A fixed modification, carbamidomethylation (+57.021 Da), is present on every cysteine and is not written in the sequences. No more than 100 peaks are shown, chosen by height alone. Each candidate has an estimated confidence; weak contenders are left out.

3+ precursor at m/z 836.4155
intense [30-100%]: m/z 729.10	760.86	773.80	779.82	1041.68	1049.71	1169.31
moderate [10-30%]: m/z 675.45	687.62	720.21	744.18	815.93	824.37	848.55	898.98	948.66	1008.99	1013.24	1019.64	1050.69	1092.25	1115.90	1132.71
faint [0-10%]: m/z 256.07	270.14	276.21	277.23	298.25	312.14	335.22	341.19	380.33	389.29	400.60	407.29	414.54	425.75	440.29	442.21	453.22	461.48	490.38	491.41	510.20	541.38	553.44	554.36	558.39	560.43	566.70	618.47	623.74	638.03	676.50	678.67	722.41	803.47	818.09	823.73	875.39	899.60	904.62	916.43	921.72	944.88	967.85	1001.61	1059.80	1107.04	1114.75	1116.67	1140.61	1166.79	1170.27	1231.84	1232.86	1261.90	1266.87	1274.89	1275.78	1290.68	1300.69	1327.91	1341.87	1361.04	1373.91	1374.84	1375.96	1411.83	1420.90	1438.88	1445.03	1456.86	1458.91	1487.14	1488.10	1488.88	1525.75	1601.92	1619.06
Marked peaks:
m/z 560.43: y5
m/z 848.55: y15^2
m/z 898.98: y16^2
m/z 948.66: y17^2
m/z 1013.24: y18^2
m/z 1041.68: y19^2
m/z 1092.25: y20^2
m/z 1140.61: y21^2
m/z 760.86: y21^3
m/z 1169.31: y22^2
m/z 779.82: y22^3
m/z 916.43: y8-17
Candidates:
* AVGPTGEVTGIDFSENMLEVGKEK, 99%
Modifications: none | Molecular formula: C108H175N27O39S | Bonds covered: 9 of 23 | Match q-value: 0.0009 | Source protein: Demethylmenaquinone methyltransferase (menG, A6QH20)

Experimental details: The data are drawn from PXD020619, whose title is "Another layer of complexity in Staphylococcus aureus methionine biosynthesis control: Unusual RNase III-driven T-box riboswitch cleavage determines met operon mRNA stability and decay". Taxonomy: Staphylococcus aureus subsp. aureus str. Newman. Recorded for this sample: strain: Newman; material: cells; medium: chemically defined medium without methionine; treatment: methionine addition after methionine deprivation; dose: 10 mM methionine. Proteins were digested with trypsin. Expect fragment mass errors of up to 0.5 m/z.